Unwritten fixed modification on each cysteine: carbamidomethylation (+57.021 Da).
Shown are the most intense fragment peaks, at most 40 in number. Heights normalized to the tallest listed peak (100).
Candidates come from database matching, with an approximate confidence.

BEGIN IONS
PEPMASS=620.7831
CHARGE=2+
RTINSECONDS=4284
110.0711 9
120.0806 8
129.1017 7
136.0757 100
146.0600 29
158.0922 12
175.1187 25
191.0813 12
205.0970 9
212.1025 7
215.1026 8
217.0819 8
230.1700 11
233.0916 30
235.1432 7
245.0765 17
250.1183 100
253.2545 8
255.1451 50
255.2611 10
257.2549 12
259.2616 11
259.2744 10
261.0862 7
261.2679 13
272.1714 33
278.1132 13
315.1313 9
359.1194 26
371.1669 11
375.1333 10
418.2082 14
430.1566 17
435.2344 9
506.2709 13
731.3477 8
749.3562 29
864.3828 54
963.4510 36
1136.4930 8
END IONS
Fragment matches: [(175.1187, "y1 +R"), (272.1714, "y2 +P"), (435.2344, "y3 +Y"), (506.2709, "y4 +A"), (749.3562, "y6 +EN"), (864.3828, "y7 +D"), (963.4510, "y8 +V"), (278.1132, "b2 +NY"), (158.0922, "y1-17"), (255.1451, "y2-17"), (418.2082, "y3-17"), (731.3477, "y6-18"), (261.0862, "b2-17"), (250.1183, "a2"), (215.1026, "internal VD"), (217.0819, "internal DE-28"), (245.0765, "internal DE"), (315.1313, "internal ENA"), (359.1194, "internal DEN"), (430.1566, "internal DENA"), (136.0757, "imm Y")]
Potential peptides:
  NYVDENAYPR - 99%
Modifications: none
Formula: C54H77N15O19
Calculated mass: 1239.5520 Da
Precursor mass error: -0.3 ppm
Matched intensity: 73%
Bonds covered: 7 of 9
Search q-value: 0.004
Source protein: 26S proteasome non-ATPase regulatory subunit 2 (MGAL_10B074769, A0A8B6HPY9)
Neutral mass: 1239.552 Da
Order taken from the database: N1-Y2, E5-N6

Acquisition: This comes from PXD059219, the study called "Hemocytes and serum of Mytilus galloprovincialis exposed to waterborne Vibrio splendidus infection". The sample analysed here came from Mytilus galloprovincialis. Recorded for this sample: run type: fraction series; material: hemocytes; tmt mix: 5 control and 5 Vibrio splendidus infected pools; fraction: high pH fraction 1. The sample was digested using trypsin. Data were collected on LTQ Orbitrap Elite.